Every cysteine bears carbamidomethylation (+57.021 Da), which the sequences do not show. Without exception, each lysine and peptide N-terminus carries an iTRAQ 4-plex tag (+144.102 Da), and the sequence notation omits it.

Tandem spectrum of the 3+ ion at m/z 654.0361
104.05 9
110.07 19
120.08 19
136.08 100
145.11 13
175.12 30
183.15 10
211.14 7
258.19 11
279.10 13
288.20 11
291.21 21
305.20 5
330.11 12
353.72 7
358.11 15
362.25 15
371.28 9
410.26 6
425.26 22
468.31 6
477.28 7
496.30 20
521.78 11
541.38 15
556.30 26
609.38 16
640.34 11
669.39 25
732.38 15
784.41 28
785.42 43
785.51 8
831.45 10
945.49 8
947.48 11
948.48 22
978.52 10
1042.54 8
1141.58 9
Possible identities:
1. ITHIPLYFVNAQFPR, 99%
PTMs: only the fixed ones | Monoisotopic mass: 1959.0852 Da | Share of listed intensity explained: 47% | Bonds covered: 9 of 14 | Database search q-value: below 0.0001
Peak assignments: 110.07: imm(H), 120.08: imm(F), 136.08: imm(Y), 145.11: tag ion, 175.12: y1, 183.15: int. IP-CO, 211.14: int. IP, 258.19: b1, 305.20: b4²⁺, 353.72: b5²⁺, 410.26: b6²⁺, 468.31: a3, 496.30: b3, 609.38: b4, 732.38: y6, 831.45: y7, 978.52: y8, 1141.58: y9

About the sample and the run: Sample: Mus musculus. Experimental condition: material: sperm; itraq mix: Cmtm4 knockout and wild type. The proteins were cleaved with trypsin. Analysis was carried out on Q Exactive.